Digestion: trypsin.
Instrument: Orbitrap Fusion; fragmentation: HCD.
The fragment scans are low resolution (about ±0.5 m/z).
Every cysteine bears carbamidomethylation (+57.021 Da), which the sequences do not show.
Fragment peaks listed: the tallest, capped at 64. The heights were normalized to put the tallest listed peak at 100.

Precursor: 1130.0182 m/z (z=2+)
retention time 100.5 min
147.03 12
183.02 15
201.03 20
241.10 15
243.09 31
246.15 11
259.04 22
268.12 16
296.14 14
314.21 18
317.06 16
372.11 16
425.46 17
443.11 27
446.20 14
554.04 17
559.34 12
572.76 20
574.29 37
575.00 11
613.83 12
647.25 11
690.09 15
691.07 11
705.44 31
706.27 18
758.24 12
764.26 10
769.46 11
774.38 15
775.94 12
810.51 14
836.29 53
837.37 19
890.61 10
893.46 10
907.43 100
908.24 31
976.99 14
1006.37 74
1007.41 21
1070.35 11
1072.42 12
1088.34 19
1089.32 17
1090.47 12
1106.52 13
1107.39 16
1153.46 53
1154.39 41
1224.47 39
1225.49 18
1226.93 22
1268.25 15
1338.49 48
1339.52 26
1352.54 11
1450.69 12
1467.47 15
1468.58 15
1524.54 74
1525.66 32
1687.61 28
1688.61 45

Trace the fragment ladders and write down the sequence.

The neutral mass of the precursor (m/z 1130.0182, 2+) is 2258.022 Da.

y fragments, read from the C-terminus, starting with one water and one proton (19.018):
y1 147.03: +128.01 = K/Q
y2 246.15: +99.12 = V
y3 317.06: +70.91 = A
y4 446.20: +129.14 = E
y 574.29: +128.09 = maybe K/Q, or A + G; order not shown
y 705.44: +131.15 = M
y 836.29: +130.85 = M
y 907.43: +71.14 = A
y 1006.37: +98.94 = V
y 1153.46: +147.09 = F
y 1224.47: +71.01 = A
y 1338.49: +114.02 = N
y 1467.47: +128.98 = E
y 1524.54: +57.07 = G
y 1687.61: +163.07 = Y
MH+ minus the last y ion: 571.42 = an unassigned stretch

b ions in order from the N-terminus, measured from a proton (1.007):
b2 201.03: +200.02 = maybe A + E, or L/I + S, or T + V; order not shown
b3 314.21: +113.18 = L/I
b4 443.11: +128.90 = E
b 1106.52: +663.41 = an unassigned stretch
b 1352.54: +246.02 = maybe D + M, or F + V, or M(+15.99) + V; order not shown

Given the precursor mass, the b ion at 443.11 and the y ion at 1687.61 break bonds that are 129.32 apart: E

Partial sequence: <gap 200.02>LEEYGENAFVAMM<gap 128.09>EAV(K/Q). Read L as L or I.

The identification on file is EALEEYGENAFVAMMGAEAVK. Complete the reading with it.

- EA: calculated 200.080, observed 200.02
- GA: calculated 128.059, observed 128.09
Peptide mass: 2258.024 Da (calculated).

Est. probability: 99%
What each peak is:
  147.03 y1
  183.02 b2-H2O
  201.03 b2
  246.15 y2
  296.14 b3-H2O
  314.21 b3
  317.06 y3
  443.11 b4
  446.20 y4
  554.04 b5-H2O
  574.29 y6
  705.44 y7
  706.27 y7 13C
  764.26 a7
  774.38 b7-H2O
  836.29 y8
  837.37 y8 13C
  907.43 y9
  908.24 y9 13C
  1006.37 y10
  1088.34 b10-H2O
  1106.52 b10
  1153.46 y11
  1154.39 y11 13C
  1224.47 y12
  1225.49 y12 13C
  1338.49 y13
  1339.52 y13 13C
  1352.54 b12
  1467.47 y14
  1468.58 y14 13C
  1524.54 y15
  1525.66 y15 13C
  1687.61 y16